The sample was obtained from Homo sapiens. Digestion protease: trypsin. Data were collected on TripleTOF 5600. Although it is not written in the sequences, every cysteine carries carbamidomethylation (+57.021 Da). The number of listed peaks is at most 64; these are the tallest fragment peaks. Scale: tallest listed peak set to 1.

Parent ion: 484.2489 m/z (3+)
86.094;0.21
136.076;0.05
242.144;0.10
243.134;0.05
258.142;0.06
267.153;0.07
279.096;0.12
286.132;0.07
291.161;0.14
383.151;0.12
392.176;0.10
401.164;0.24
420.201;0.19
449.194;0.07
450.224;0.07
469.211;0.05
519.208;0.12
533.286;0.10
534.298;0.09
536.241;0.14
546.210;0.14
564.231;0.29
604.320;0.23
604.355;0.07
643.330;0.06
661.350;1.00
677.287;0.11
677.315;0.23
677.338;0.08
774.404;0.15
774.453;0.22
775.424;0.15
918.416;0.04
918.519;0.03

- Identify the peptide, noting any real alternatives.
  {"DGLDYILGALESGK": 0.99}

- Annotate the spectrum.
  661.350,y(7)
564.231,b(5)
401.164,b(4)
604.320,y(6)
677.315,b(6)
86.094,immonium L/I
420.201,y(4)
291.161,y(3)
546.210,b(5)-H2O
279.096,internal DY
383.151,b(4)-H2O
392.176,internal LDY
533.286,y(5)
267.153,y(5) 2+
286.132,b(3)
258.142,a(3)
643.330,y(7)-H2O
136.076,immonium Y
243.134,internal LE

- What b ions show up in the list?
  b3, b4, b5 and b6.

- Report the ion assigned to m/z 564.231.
  The identity of the m/z 564.231 peak is b(5): the first 5 residues (DGLDY), charge 1+.

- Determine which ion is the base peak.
  That's y(7) at m/z 661.350, in other words the last 7 residues (GALESGK), charge 1+.

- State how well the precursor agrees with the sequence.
  Against the calculated m/z of 484.2523, the error is -7.1 ppm.